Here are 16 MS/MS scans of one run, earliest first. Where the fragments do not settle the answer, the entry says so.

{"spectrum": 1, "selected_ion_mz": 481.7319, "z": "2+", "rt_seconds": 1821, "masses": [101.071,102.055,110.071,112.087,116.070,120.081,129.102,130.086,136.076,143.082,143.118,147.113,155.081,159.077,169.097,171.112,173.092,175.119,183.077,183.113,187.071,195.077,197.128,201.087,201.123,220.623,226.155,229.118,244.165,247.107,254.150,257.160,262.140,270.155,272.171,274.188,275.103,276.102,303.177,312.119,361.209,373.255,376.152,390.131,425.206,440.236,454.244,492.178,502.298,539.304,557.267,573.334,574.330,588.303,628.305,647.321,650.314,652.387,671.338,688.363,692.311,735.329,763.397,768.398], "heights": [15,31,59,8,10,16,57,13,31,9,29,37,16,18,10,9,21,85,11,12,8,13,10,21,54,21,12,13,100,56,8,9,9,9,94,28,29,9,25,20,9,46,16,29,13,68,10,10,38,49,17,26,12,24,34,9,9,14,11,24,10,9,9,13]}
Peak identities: 102.055 is E immonium | 112.087 is R-NH3 immonium | 136.076 is Y immonium | 175.119 is y1 | 247.107 is a2 | 257.160 is y2-NH3 | 274.188 is y2 | 275.103 is b2 | 373.255 is y3 | 390.131 is b3 | 502.298 is y4 | 573.334 is y5 | 671.338 is y6-NH3 | 688.363 is y6
First choice: (pyro)-EYDAEVVR [likely, 75%]
Precursor neutral mass: 961.449 Da

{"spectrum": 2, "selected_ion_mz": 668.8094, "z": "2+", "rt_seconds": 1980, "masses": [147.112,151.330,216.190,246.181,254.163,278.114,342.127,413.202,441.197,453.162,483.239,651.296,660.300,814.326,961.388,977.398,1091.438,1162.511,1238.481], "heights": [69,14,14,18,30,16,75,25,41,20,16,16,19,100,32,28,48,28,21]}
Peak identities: 147.112 is y1 | 246.181 is y2 | 254.163 is b2 | 278.114 is int(YN) | 660.300 is precursor-NH3²⁺ | 814.326 is b8 | 977.398 is b9 | 1091.438 is b10 | 1162.511 is y11-H2O
First choice: RPGTDDGDYNVK [very likely, 90%]
Source protein: Translation initiation factor IF-3 (infC, Q1LP79); Protein's organism: Cupriavidus metallidurans; Precursor neutral mass: 1335.604 Da; Stretches of unproven order: R1-P2, G3-D8

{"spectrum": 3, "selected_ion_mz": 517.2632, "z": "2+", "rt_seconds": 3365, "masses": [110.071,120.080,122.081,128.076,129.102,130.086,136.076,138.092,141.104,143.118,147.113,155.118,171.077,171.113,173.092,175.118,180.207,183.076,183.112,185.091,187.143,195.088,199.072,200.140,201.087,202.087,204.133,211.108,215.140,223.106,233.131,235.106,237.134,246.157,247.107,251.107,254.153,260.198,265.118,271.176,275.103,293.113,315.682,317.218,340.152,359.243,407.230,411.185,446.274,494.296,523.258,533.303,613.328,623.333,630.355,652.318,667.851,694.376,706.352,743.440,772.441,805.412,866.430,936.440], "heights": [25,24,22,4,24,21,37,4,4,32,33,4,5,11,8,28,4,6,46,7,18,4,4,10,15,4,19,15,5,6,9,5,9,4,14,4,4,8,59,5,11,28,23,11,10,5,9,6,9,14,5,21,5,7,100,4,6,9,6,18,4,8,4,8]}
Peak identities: 120.080 is F immonium | 129.102 is y1-H2O | 130.086 is y1-NH3 | 147.113 is y1 | 183.112 is a2 | 211.108 is b2 | 260.198 is y2 | 340.152 is b3 | 411.185 is b4 | 494.296 is y4 | 623.333 is y5 | 694.376 is y6 | 805.412 is y7-H2O
First choice: (pyro)-EVEAESFIK [likely, 75%]
Precursor neutral mass: 1032.512 Da

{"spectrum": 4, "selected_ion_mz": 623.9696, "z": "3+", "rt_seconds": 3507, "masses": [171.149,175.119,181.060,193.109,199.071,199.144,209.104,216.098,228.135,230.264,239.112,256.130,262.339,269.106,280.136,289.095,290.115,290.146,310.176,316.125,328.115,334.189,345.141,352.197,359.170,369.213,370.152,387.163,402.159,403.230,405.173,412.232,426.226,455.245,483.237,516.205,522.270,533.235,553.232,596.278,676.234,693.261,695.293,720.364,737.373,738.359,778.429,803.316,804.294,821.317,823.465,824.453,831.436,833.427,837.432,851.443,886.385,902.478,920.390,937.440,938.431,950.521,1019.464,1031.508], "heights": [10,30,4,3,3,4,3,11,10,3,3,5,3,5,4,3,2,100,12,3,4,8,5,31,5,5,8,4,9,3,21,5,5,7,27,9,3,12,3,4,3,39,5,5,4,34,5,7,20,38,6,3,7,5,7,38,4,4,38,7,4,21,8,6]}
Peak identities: 171.149 is int(VV-CO) | 175.119 is y1 | 199.144 is int(VV) | 228.135 is int(VQ) | 239.112 is int(TH) | 256.130 is int(PTG) | 269.106 is int(HM) | 289.095 is int(QC(cam)) | 290.146 is y2 | 334.189 is b3-H2O | 352.197 is b3 | 369.213 is int(PTGI) | 370.152 is int(THM) | 387.163 is y3-H2O | 402.159 is y6-H2O²⁺ | 405.173 is y3 | 426.226 is b8²⁺ | 455.245 is a4 | 483.237 is b4 | 516.205 is y4-NH3 | 533.235 is y4 | 676.234 is y5-NH3 | 693.261 is y5 | 738.359 is b7 | 803.316 is y6-H2O | 804.294 is y6-NH3 | 821.317 is y6 | 833.427 is b8-H2O | 851.443 is b8 | 920.390 is y7 | 950.521 is b9 | 1019.464 is y8
First choice: ITHMPTGIVVQC(cam)QN(deam)DR [near certain, 99%]
Source protein: Peptide chain release factor 2 (prfB, Q1LPK4); Protein's organism: Cupriavidus metallidurans; Precursor neutral mass: 1868.887 Da; Stretches of unproven order: I1-H3, P5-G7

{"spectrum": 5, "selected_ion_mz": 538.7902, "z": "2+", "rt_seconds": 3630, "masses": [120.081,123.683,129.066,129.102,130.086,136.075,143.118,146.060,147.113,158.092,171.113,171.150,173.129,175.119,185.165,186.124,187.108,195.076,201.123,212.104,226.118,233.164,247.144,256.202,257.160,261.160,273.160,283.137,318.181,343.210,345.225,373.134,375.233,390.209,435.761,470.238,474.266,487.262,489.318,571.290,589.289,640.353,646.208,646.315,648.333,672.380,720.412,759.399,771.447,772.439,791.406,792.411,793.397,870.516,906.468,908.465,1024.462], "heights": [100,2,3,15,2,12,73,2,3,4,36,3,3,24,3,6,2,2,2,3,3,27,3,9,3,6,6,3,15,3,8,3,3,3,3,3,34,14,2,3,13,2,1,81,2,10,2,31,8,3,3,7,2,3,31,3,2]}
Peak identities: 120.081 is F immonium | 143.118 is a2 | 158.092 is y1-NH3 | 171.113 is b2 | 175.119 is y1 | 233.164 is int(FL-CO) | 247.144 is int(VF) | 257.160 is y2-NH3 | 261.160 is int(FL) | 318.181 is b3 | 345.225 is y3 | 373.134 is int(GN(deam)EA) | 474.266 is y4 | 589.289 is y5 | 646.315 is y6 | 759.399 is y7 | 906.468 is y8
First choice: AVFLGN(deam)EAVR [near certain, 99%]
Source protein: NADH-quinone oxidoreductase (nuoG, Q1LPV7); Protein's organism: Cupriavidus metallidurans; Precursor neutral mass: 1075.566 Da; Stretches of unproven order: A1-V2, A8-V9

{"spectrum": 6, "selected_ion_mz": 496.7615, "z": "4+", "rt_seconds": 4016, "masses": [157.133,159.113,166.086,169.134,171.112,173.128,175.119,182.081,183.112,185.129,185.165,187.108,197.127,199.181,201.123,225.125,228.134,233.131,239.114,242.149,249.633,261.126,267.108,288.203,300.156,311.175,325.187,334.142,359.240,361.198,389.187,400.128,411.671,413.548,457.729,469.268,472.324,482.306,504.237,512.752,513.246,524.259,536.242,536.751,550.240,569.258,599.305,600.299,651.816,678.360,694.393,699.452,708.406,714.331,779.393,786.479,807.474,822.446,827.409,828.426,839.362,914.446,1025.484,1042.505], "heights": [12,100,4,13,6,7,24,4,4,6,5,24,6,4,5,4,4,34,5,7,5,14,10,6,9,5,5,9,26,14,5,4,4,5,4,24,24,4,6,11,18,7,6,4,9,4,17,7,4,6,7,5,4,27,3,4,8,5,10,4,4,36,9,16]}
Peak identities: 175.119 is y1 | 239.114 is a2 | 267.108 is b2 | 288.203 is y2 | 359.240 is y3 | 411.671 is b8-NH3²⁺ | 472.324 is y4 | 550.240 is b10²⁺ | 699.452 is y7 | 786.479 is y8 | 839.362 is b8
First choice: HEAGDGSK(cam)PYVSGGLLAIR [toss-up, 60%] or (cam)-HEAGDGSKPYVSGGLLAIR [long shot, 5%]
These differ only in where the modification sits.
Precursor neutral mass: 1983.017 Da

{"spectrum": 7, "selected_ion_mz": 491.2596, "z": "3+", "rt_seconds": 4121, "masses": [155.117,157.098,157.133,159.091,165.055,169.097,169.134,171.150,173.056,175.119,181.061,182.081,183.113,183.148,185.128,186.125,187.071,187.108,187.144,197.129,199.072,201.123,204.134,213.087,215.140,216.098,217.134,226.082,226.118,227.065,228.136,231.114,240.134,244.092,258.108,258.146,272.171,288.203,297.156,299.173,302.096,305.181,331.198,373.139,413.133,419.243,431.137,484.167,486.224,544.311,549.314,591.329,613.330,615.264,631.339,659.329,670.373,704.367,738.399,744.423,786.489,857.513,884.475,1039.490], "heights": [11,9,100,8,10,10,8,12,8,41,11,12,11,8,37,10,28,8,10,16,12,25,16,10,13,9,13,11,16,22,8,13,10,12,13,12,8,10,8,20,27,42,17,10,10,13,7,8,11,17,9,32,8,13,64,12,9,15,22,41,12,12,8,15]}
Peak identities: 157.133 is a2 | 185.128 is b2 | 186.125 is y2-H2O | 187.108 is y2-NH3 | 204.134 is y2 | 240.134 is int(GT(-h2o)V) | 258.146 is int(ISG) | 302.096 is int(EDG) | 305.181 is y3 | 486.224 is b5 | 544.311 is y6 | 613.330 is y7-H2O | 615.264 is b6 | 631.339 is y7 | 744.423 is y8 | 857.513 is y9
First choice: ALEDGEIISGT(-h2o)VTGK [likely, 80%] or ALEDGEIIS(-h2o)GTVTGK [long shot, 5%]
These differ only in where the modification sits.
Source protein: 30S ribosomal protein S1 (rpsA, Q1LQG8); Protein's organism: Cupriavidus metallidurans; Precursor neutral mass: 1470.757 Da

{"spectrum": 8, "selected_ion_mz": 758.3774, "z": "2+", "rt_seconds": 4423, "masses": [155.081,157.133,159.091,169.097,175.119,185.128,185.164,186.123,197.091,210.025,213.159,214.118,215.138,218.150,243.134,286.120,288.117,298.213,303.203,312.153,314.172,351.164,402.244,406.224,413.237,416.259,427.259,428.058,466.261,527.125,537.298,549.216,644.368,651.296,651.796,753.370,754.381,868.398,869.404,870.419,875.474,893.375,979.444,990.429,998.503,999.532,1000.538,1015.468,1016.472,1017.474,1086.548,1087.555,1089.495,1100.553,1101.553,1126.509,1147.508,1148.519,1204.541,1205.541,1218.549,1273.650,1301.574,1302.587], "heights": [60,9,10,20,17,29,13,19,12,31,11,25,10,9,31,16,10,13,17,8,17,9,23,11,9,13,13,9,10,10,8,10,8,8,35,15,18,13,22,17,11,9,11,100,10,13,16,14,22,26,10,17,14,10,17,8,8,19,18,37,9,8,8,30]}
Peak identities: 157.133 is a2 | 175.119 is y1 | 185.128 is b2 | 298.213 is b3 | 427.259 is b4 | 893.375 is y8 | 990.429 is y9 | 1089.495 is y10 | 1218.549 is y11
First choice: IALEVPSAAEAC(cam)ER [very likely, 90%]
Source protein: lactoylglutathione lyase (gloA, Q1LR98); Protein's organism: Cupriavidus metallidurans; Precursor neutral mass: 1514.740 Da; Stretches of unproven order: I1-A2, S7-E13

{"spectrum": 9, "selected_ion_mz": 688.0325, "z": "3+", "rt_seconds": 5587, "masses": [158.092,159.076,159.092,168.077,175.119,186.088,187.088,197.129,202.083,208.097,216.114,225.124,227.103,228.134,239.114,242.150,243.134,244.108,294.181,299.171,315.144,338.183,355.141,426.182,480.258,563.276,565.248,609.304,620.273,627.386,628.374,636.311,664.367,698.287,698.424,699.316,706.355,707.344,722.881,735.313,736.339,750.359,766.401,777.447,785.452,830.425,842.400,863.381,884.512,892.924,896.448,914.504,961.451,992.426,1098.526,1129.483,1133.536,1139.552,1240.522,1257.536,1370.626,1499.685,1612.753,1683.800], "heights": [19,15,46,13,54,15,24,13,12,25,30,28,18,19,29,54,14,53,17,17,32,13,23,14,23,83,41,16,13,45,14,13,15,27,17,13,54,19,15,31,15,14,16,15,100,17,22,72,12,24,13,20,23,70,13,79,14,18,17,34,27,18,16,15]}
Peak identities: 158.092 is y1-NH3 | 175.119 is y1 | 627.386 is y5 | 698.424 is y6 | 785.452 is y7 | 830.425 is b8 | 884.512 is y8
First choice: TTKPESSVFSNVSAPELLR [very likely, 90%]
Source protein: Methyltransferase (Rmet_2670, Q1LJY3); Protein's organism: Cupriavidus metallidurans; Precursor neutral mass: 2061.076 Da; Stretches of unproven order: T1-V8, F9-N11, P15-L18

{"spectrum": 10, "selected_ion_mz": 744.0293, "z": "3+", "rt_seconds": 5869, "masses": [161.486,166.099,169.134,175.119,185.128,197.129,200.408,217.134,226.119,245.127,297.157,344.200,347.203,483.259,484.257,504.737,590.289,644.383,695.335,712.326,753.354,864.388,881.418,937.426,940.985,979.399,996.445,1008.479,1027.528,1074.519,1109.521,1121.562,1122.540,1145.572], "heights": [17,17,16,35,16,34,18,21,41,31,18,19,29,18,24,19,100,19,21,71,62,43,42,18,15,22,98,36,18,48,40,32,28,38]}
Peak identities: 175.119 is y1 | 185.128 is int(AL) | 226.119 is int(KN(-nh3)) | 297.157 is int(PQA) | 347.203 is y3 | 504.737 is b10²⁺ | 590.289 is y6 | 712.326 is b7 | 753.354 is y7 | 864.388 is y8-NH3 | 881.418 is y8 | 937.426 is b9 | 979.399 is y9-NH3 | 996.445 is y9 | 1008.479 is b10 | 1109.521 is y10 | 1121.562 is b11
First choice: SKN(-nh3)NGIDPQALIDQYGADTAR [long shot, 35%] or SKNN(-nh3)GIDPQALIDQYGADTAR [long shot, 35%]
These differ only in where the modification sits.
Precursor neutral mass: 2229.066 Da

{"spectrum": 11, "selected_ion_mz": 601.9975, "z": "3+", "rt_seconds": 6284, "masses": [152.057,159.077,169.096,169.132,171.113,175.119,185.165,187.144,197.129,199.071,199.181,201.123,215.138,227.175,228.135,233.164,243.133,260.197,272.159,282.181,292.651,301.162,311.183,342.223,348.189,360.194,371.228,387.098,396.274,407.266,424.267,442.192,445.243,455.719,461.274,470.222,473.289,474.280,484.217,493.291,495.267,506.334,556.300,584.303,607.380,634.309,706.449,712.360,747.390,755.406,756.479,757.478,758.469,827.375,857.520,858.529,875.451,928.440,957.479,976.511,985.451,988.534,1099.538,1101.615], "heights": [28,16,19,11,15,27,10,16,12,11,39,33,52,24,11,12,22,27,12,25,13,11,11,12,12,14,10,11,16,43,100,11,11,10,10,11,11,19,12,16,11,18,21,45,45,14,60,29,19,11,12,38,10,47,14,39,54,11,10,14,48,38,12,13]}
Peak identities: 159.077 is int(TG) | 171.113 is int(GI) | 201.123 is int(VT) | 260.197 is y2 | 272.159 is int(TGI) | 292.651 is b4²⁺ | 311.183 is b2 | 348.189 is int(TVF) | 371.228 is int(TGIV) | 396.274 is a3 | 407.266 is y3 | 424.267 is b3 | 455.719 is b7-H2O²⁺ | 461.274 is int(TVFL) | 484.217 is b8-H2O²⁺ | 506.334 is y4 | 556.300 is a4 | 584.303 is b4 | 607.380 is y5 | 706.449 is y6 | 712.360 is b5 | 827.375 is b6 | 928.440 is b7 | 985.451 is b8
First choice: (cam)-RPLC(cam)QDTGIVTVFLK [likely, 75%]
Precursor neutral mass: 1802.971 Da

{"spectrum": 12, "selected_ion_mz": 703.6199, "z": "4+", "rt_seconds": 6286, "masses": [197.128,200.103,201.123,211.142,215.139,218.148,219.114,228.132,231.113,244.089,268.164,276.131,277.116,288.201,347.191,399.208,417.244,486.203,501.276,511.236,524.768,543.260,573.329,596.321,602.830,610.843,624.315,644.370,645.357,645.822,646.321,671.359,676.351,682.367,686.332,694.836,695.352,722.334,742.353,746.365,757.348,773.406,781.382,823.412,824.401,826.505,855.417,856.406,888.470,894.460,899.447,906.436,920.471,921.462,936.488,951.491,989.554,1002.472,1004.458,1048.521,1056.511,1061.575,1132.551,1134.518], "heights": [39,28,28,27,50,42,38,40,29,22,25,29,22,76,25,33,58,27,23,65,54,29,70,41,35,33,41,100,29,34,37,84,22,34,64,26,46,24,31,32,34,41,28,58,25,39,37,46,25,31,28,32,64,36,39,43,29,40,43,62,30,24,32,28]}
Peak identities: 201.123 is y2-NH3 | 218.148 is y2 | 228.132 is int(AGV) | 417.244 is y4 | 511.236 is b4 | 524.768 is y10²⁺ | 573.329 is y6 | 596.321 is a5 | 624.315 is b5 | 644.370 is y7 | 695.352 is b6 | 773.406 is y8 | 823.412 is b7 | 920.471 is y9 | 936.488 is b8 | 1048.521 is y10
First choice: MIHEIAQITIKPGMEAQFEAGVAQAK [very likely, 90%]
Source protein: ABM domain-containing protein (Rmet_4862, Q1LDQ2); Protein's organism: Cupriavidus metallidurans; Precursor neutral mass: 2810.450 Da; Stretches of unproven order: M1-E4, T9-A16, G21-V22, A23-Q24, A25-K26

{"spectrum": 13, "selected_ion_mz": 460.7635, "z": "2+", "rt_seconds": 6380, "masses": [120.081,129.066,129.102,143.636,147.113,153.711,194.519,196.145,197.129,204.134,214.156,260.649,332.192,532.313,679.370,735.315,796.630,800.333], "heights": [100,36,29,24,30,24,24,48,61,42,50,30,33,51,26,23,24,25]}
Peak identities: 120.081 is F immonium | 129.102 is y1-H2O | 147.113 is y1 | 204.134 is y2 | 214.156 is a2 | 332.192 is y3 | 532.313 is y5 | 679.370 is y6
First choice: QIFTVQGK [near certain, 99%]
Source protein: Malate dehydrogenase (mdh, Q1LKG0); Protein's organism: Cupriavidus metallidurans; Precursor neutral mass: 919.512 Da; Stretches of unproven order: Q1-I2, T4-V5

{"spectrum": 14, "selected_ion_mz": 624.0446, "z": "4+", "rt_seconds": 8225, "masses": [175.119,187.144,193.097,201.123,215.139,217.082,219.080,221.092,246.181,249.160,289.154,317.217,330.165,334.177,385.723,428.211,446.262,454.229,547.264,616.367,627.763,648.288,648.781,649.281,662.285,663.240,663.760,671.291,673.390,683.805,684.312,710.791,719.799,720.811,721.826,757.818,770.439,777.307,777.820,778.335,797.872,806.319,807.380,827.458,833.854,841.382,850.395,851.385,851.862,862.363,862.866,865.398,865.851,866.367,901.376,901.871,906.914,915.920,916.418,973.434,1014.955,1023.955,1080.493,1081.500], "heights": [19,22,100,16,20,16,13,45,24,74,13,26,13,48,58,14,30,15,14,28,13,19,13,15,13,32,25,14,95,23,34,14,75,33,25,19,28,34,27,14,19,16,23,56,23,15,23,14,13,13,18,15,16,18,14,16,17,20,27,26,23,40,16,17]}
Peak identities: 246.181 is y2 | 317.217 is y3 | 330.165 is int(ITD) | 334.177 is b3 | 385.723 is y8²⁺ | 446.262 is y4 | 454.229 is int(PGGLE) | 616.367 is y6 | 673.390 is y7 | 721.826 is y14²⁺ | 770.439 is y8 | 797.872 is y16-H2O²⁺ | 827.458 is y9 | 841.382 is y17-H2O²⁺ | 850.395 is y17²⁺ | 906.914 is y18-H2O²⁺ | 915.920 is y18²⁺ | 916.418 is y18²⁺+i | 973.434 is y19²⁺ | 1014.955 is y20-H2O²⁺ | 1023.955 is y20²⁺ | 1080.493 is y21²⁺
First choice: IGYITDMSGLYADIDGPGGLEAVK + a calcium ion in place of two protons (+37.947 Da) (site open) [very likely, 90%]
Source protein: ABC-type transporter, periplasmic component (Rmet_3518, Q1LHI6); Protein's organism: Cupriavidus metallidurans; Precursor neutral mass: 2492.149 Da

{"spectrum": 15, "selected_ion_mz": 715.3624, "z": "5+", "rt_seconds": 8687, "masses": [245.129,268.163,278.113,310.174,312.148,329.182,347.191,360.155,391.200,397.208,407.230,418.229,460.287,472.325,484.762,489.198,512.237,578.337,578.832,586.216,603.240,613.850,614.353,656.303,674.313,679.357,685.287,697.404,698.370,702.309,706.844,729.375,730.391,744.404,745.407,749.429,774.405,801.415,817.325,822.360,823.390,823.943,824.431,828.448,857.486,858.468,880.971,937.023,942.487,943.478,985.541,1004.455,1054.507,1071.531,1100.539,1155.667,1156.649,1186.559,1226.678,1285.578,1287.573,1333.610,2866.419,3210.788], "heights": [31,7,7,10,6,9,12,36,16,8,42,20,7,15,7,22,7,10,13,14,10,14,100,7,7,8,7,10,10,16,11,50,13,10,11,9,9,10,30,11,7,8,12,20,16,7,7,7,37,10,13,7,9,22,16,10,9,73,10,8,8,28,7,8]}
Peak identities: 310.174 is y2 | 329.182 is y8³⁺ | 391.200 is b3 | 407.230 is y3 | 484.762 is y8-NH3²⁺ | 578.337 is y10²⁺ | 613.850 is y11²⁺ | 614.353 is y11²⁺+i | 656.303 is b13-H2O²⁺ | 679.357 is y12²⁺ | 744.404 is y6 | 745.407 is y6+i | 857.486 is y7 | 985.541 is y8 | 1155.667 is y10 | 1226.678 is y11
First choice: LNYASSGNGSLQHVSTELLNEMAGIQITHVPYK via the M+1 peak [toss-up, 60%] or LNYASSGN(deam)GSLQHVSTELLNEMAGIQITHVPYK [long shot, 15%] or LNYASSGNGSLQHVSTELLN(deam)EMAGIQITHVPYK [long shot, 10%]
The extra dalton could be deamidation or an isotope peak.
Source protein: Extra-cytoplasmic Solute Receptor (bug, Q1LLH4); Protein's organism: Cupriavidus metallidurans; Precursor neutral mass: 3571.776 Da (M+1 peak)

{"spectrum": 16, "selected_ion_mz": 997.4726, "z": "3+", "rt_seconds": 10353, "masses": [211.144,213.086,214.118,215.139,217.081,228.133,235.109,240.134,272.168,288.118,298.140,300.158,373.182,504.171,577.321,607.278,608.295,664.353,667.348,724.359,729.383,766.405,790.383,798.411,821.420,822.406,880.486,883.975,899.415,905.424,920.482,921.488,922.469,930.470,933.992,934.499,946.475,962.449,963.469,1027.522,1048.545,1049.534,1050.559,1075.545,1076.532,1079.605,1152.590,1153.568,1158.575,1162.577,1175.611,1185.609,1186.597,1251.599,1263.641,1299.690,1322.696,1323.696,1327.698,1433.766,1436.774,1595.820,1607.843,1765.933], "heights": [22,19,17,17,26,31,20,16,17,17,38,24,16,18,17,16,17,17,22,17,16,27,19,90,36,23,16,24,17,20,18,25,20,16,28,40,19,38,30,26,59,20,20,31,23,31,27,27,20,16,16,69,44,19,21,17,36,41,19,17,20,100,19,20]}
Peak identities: no ion series assigned
First choice: not identified
Precursor neutral mass: 2989.396 Da

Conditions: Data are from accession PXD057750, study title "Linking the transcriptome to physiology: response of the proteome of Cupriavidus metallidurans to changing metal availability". The specimen is from Cupriavidus metallidurans CH34. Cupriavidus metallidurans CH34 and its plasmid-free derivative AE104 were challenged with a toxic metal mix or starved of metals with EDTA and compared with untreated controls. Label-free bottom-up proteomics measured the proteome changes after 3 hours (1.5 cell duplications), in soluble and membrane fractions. The sample: medium: Tris-buffered mineral salt medium with sodium gluconate. The protease here was trypsin. Acquisition details: instrument Orbitrap Exploris 480, fragmentation HCD.